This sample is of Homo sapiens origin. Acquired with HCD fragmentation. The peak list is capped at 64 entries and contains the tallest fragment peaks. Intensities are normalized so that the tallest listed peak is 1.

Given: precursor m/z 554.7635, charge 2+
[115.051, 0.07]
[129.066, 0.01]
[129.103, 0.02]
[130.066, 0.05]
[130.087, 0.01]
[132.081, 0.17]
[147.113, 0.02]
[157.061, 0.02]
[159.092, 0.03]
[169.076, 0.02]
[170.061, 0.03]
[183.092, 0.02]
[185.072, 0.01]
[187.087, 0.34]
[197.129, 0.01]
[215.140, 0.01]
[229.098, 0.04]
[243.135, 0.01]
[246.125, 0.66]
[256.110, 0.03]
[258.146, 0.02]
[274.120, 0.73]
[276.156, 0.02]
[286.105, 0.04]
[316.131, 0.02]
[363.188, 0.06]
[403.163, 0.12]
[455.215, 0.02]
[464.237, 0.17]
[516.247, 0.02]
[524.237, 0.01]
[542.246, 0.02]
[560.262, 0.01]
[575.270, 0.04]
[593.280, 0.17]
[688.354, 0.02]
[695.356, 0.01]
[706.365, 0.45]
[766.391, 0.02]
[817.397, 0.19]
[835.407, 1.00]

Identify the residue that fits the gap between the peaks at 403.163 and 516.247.
The two peaks differ by 113.084; this matches leucine or isoleucine (L/I), residue mass 113.084.

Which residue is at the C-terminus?
Lysine (K).

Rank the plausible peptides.
1) SWELETSEK, 0.99

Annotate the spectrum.
y1	147.113
y2	276.156
y3	363.188
y4	464.237
y5	593.280
y6	706.365
y7	835.407
b2	274.120
b3	403.163
b4	516.247
y1-H2O	129.103
y1-NH3	130.087
y2-H2O	258.146
y5-H2O	575.270
y6-H2O	688.354
y7-H2O	817.397
b2-H2O	256.110
a2	246.125
EL-CO internal	215.140
EL internal	243.135
WE internal	316.131
imm. W	159.092

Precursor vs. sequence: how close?
The m/z calculates to 554.7615, so the error is +3.6 ppm.

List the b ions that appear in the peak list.
b2, b3 and b4.

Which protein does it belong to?
FK506-binding protein-like (FKBPL, Q9UIM3), residues 198 to 206.

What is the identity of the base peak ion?
m/z 835.407 is labelled y7, which refers to the last 7 residues (ELETSEK), charge 1+.